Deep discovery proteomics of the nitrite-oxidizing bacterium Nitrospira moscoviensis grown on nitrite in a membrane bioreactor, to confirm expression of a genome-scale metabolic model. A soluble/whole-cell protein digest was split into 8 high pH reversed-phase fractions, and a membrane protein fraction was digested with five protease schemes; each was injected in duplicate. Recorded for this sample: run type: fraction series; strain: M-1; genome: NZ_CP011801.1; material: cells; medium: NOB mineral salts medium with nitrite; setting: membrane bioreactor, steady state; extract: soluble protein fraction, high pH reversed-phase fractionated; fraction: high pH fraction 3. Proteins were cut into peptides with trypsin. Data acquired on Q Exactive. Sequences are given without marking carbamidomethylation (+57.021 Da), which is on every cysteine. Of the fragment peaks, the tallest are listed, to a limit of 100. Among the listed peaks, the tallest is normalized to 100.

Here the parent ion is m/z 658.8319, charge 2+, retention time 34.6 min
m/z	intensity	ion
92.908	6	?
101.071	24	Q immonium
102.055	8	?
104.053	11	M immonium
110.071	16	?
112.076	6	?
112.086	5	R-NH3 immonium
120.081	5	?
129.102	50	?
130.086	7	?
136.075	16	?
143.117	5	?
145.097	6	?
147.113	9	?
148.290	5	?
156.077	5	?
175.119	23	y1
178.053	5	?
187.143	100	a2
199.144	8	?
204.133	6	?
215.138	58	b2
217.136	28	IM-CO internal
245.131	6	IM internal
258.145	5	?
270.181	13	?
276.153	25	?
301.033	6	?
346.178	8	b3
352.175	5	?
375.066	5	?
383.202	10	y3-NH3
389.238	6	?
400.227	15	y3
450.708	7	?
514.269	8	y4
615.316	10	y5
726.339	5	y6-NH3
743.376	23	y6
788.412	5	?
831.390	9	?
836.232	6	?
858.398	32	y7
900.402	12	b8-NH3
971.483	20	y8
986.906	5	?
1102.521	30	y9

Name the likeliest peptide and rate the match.
TIMLDQTNPQR
Probability correct: 99%

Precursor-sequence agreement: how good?
Error -4.7 ppm vs. calculated m/z 658.8350.

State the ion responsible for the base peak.
Peak m/z 187.143 -> a2: the first 2 residues (TI), charge 1+, minus CO.